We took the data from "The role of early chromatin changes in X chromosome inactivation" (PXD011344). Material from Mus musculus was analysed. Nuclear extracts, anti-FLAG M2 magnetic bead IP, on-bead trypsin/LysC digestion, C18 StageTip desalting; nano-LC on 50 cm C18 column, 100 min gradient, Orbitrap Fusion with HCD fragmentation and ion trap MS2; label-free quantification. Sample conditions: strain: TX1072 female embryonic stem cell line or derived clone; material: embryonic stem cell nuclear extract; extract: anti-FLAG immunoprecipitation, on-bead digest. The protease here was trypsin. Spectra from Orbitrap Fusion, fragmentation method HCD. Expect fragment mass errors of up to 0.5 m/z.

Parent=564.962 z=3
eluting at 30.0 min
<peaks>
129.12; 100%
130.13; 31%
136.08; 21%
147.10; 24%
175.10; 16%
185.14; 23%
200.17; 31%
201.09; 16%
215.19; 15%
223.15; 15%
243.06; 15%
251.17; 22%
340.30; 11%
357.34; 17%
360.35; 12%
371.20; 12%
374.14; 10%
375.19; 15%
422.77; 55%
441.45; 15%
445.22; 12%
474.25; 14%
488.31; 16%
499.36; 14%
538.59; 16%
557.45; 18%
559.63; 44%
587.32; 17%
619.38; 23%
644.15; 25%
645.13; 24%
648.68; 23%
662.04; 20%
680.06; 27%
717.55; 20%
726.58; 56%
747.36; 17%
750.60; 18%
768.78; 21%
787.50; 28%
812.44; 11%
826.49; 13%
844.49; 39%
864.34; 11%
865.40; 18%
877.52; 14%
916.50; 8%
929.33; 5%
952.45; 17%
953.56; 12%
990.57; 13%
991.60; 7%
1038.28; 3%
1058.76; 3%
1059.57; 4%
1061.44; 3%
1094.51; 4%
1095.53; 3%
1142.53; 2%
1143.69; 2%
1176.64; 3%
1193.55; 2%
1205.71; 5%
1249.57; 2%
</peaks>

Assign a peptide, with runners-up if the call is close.
#1 KNKEQLSDMMILDK	0.99

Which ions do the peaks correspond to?
y1-18 at 129.12; y1 at 147.10; a2 at 215.19; b2 at 243.06; b3 at 371.20; y3 at 375.19; y4 at 488.31; y5 at 619.38; y11^2 at 662.04; y7 at 865.40; y8 at 952.45; y8 iso1 at 953.56; y10-17 at 1176.64; y10 at 1193.55; b10 at 1205.71

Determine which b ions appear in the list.
b2, b3 and b10.